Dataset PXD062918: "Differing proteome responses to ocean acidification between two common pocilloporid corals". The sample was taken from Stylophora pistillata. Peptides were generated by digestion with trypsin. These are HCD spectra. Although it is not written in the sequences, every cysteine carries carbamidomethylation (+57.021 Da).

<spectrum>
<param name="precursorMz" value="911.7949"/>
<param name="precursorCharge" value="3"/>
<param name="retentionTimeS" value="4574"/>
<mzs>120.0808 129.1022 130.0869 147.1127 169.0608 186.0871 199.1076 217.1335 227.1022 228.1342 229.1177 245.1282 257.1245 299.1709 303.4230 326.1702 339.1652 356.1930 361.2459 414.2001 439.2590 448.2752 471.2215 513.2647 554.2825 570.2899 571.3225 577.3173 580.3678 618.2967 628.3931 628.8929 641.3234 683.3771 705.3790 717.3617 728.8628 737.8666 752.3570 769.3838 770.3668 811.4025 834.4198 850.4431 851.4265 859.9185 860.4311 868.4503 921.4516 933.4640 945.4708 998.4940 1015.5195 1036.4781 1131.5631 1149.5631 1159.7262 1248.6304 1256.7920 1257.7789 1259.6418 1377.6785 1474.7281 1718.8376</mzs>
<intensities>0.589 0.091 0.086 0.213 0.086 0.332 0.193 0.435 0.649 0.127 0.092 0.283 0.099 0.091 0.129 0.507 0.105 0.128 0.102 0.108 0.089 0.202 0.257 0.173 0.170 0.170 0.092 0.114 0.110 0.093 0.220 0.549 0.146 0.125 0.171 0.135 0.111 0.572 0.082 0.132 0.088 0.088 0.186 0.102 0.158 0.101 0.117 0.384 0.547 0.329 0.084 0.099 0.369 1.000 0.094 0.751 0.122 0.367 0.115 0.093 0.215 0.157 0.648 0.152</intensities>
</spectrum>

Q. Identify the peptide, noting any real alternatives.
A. GQLDVQQVFPFPEVLDSEQESTLK (99%)

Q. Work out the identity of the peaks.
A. 147.1127 y_1 +K, 361.2459 y_3 +TL, 448.2752 y_4 +S, 577.3173 y_5 +E, 705.3790 y_6 +Q, 834.4198 y_7 +E, 921.4516 y_8 +S, 1036.4781 y_9 +D, 1149.5631 y_10 +L, 1248.6304 y_11 +V, 1377.6785 y_12 +E, 1474.7281 y_13 +P, 737.8666 y_13^2, 811.4025 y_14^2 +F, 1718.8376 y_15 +P, 859.9185 y_15^2, 933.4640 y_16^2 +F, 186.0871 b_2 +GQ, 299.1709 b_3 +L, 414.2001 b_4 +D, 513.2647 b_5 +V, 641.3234 b_6 +Q, 769.3838 b_7 +Q, 868.4503 b_8 +V, 1015.5195 b_9 +F, 1259.6418 b_11 +PF, 129.1022 y_1-H2O, 130.0869 y_1-NH3, 1131.5631 y_10-H2O, 728.8628 y_13-H2O^2, 169.0608 b_2-NH3, 752.3570 b_7-NH3, 850.4431 b_8-H2O, 851.4265 b_8-NH3, 998.4940 b_9-NH3, 199.1076 internal PE-CO, 217.1335 internal FP-CO, 227.1022 internal PE, 228.1342 internal VQ, 229.1177 internal LD, 245.1282 internal FP, 257.1245 internal QQ, 326.1702 internal PEV, 356.1930 internal VQQ, 471.2215 internal DVQQ, 554.2825 internal PEVLD, 570.2899 internal PFPEV, 683.3771 internal PFPEVL, 120.0808 imm. F

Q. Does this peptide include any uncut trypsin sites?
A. None.

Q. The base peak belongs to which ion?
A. Assignment for m/z 1036.4781: y_9, i.e. the last 9 residues (DSEQESTLK), charge 1+.